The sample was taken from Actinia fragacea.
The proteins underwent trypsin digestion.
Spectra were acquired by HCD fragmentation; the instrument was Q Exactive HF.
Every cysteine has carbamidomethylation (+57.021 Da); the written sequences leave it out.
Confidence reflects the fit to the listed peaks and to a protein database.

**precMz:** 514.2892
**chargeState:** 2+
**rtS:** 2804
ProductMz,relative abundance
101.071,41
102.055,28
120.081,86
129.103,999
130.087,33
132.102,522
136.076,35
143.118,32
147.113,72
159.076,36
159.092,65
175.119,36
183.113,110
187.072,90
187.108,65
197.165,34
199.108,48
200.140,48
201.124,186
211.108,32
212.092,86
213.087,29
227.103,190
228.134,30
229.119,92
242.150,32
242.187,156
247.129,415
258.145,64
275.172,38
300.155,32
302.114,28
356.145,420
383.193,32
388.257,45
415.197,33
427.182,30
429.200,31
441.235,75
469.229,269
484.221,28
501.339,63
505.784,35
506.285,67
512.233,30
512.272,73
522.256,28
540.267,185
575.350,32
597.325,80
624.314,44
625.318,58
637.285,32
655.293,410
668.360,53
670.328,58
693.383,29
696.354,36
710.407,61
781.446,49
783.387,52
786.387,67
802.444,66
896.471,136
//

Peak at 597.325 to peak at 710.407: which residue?
A difference of 113.082 is observed; it matches leucine or isoleucine (L/I), residue mass 113.084.

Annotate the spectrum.
132.102 (y1+ +L) | 247.129 (y2+ +D) | 786.387 (y7+) | 242.187 (b2+ +LK) | 597.325 (b5+ +PEE) | 710.407 (b6+ +L) | 781.446 (b7+ +A) | 896.471 (b8+ +D) | 229.119 (y2-H2O+) | 300.155 (y3-H2O+) | 693.383 (b6-NH3+) | 356.145 (int. PEE) | 429.200 (int. ELAD) | 469.229 (int. PEEL) | 540.267 (int. PEELA) | 655.293 (int. PEELAD) | 102.055 (imm E)

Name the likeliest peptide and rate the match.
1. LKPEELADL (confidence 98%)

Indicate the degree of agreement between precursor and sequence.
Error +4.0 ppm vs. calculated m/z 514.2871.

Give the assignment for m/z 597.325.
Ion b5+ is the peak at m/z 597.325: the first 5 residues (LKPEE), charge 1+.

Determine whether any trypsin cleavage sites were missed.
No missed cleavages.